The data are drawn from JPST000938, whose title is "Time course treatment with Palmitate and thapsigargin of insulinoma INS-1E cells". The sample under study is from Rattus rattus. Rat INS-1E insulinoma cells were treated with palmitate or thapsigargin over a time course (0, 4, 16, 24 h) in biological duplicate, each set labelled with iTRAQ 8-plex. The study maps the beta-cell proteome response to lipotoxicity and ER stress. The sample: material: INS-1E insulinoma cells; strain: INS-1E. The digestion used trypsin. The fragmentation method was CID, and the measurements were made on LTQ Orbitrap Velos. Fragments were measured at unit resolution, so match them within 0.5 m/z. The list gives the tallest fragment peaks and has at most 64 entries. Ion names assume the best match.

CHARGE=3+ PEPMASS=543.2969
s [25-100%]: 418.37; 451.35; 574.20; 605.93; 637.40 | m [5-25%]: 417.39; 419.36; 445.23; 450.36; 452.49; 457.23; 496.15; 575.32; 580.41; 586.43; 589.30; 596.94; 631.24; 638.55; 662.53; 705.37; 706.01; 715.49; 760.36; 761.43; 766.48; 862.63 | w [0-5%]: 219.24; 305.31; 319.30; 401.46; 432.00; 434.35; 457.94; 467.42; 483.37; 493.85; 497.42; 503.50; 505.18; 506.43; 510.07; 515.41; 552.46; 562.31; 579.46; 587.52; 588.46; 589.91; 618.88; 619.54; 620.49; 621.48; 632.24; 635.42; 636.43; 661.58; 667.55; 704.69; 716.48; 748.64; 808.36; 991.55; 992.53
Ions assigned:
| m/z | ion |
|---|---|
| 418.37 | b_1 |
| 419.36 | b_1 M+1 |
| 434.35 | y_1-NH3 |
| 451.35 | y_1 |
| 452.49 | y_1 M+1 |
| 457.23 | y_5++ |
| 497.42 | b_2-H2O |
| 515.41 | b_2 |
| 580.41 | y_2 |
| 586.43 | b_3 |
| 587.52 | b_3 M+1 |
| 589.30 | b_8++ |
| 596.94 | y_8-H2O++ |
| 605.93 | y_8++ |
| 637.40 | y_3 |
| 638.55 | y_3 M+1 |
| 715.49 | b_4 |
| 716.48 | b_4 M+1 |
| 766.48 | y_4 |
| 862.63 | b_5 |
| 991.55 | b_6 |
Ranked matches:
1. [iTRAQ8plex]-LPAEM[Oxidation]EGEK[iTRAQ8plex] 99%
PTMs: an iTRAQ 8-plex tag on the N-terminus, oxidation on M5 and an iTRAQ 8-plex tag on K9; Calculated mass: 1626.8748 Da; Error: -3.7 ppm; Matched intensity: 60%; Backbone bonds with an ion: 8 of 8; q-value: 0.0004; Neutral mass: 1626.869 Da